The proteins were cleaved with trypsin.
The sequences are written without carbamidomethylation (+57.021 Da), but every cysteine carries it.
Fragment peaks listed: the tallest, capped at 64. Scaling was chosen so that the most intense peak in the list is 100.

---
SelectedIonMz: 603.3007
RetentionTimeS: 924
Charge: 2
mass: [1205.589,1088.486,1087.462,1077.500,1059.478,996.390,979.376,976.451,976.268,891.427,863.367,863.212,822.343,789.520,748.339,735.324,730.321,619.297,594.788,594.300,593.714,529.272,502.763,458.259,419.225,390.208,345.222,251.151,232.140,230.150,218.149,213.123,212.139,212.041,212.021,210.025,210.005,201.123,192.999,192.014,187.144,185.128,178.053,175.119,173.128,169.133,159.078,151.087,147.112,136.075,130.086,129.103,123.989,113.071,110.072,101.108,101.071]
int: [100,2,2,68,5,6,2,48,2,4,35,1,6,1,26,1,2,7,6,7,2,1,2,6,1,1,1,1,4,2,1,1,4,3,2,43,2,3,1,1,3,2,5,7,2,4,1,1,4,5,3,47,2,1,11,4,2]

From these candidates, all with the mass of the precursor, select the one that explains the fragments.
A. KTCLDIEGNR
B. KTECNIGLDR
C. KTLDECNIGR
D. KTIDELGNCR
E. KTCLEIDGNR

C = KTLDECNIGR.

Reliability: 0.99
Annotation: 175.12 y1 | 232.14 y2 | 345.22 y3 | 619.30 y5 | 748.34 y6 | 863.37 y7 | 976.45 y8 | 1077.50 y9 | 230.15 b2 | 458.26 b4 | 212.14 b2-H2O | 213.12 b2-NH3 | 101.11 a1 | 594.30 p-H2O^2 | 594.79 p-NH3^2 | 1205.59 p